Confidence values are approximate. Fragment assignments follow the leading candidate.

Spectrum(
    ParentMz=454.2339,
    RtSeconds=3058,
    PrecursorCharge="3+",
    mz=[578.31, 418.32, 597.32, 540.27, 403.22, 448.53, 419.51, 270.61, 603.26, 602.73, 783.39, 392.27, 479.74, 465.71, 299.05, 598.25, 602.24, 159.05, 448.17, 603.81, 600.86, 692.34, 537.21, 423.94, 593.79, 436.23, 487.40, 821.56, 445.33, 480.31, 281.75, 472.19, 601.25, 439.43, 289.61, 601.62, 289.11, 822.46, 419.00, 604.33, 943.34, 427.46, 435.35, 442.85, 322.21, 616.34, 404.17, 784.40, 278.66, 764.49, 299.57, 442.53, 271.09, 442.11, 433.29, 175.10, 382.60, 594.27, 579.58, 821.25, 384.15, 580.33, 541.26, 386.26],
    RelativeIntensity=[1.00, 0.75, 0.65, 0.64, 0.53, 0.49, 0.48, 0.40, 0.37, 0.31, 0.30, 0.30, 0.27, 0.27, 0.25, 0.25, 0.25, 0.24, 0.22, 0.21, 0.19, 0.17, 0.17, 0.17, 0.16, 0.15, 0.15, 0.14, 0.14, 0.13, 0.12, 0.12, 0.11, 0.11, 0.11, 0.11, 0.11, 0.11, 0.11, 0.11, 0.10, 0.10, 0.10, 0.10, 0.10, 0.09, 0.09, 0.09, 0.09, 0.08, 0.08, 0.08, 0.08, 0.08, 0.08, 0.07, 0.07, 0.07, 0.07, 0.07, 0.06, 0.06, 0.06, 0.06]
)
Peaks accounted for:
- b2, 578.31
- b1, 418.32
- y5, 597.32
- y4, 540.27
- y3, 403.22
- p-H2O^3, 448.53
- y4^2, 270.61
- y6, 783.39
- y6^2, 392.27
- b5^2, 479.74
- y5^2, 299.05
- y5+i, 598.25
- immonium W, 159.05
- b7^2, 593.79
- b4, 821.56
- y7^2, 472.19
- y2, 289.11
- y7, 943.34
- y3+i, 404.17
- y6+i, 784.40
- b3, 764.49
- y1, 175.10
- y5-NH3, 580.33
- y4+i, 541.26
- y3-NH3, 386.26
Top candidate: (tmtpro)-IC(cam)WGHNNR
Reliability: 99%
PTMs: a TMTpro tag on the N-terminus and carbamidomethylation on C2
Molecular formula: C52[13C]7H90N18[15N]2O15S
Matched intensity: 57%
Backbone bonds with an ion: 7 of 7
Peptide ends: one end was not made by the enzyme

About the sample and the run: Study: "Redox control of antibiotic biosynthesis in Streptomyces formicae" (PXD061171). Sampled organism(s): Streptomyces formicae. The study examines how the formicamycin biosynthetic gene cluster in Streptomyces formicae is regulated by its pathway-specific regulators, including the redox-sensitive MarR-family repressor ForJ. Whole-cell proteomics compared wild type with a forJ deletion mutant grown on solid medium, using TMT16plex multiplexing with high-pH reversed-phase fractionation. The peptides come from proteins digested with trypsin. Measured on Orbitrap Eclipse (CID). Fragment masses are of low resolution, good to about 0.5 m/z.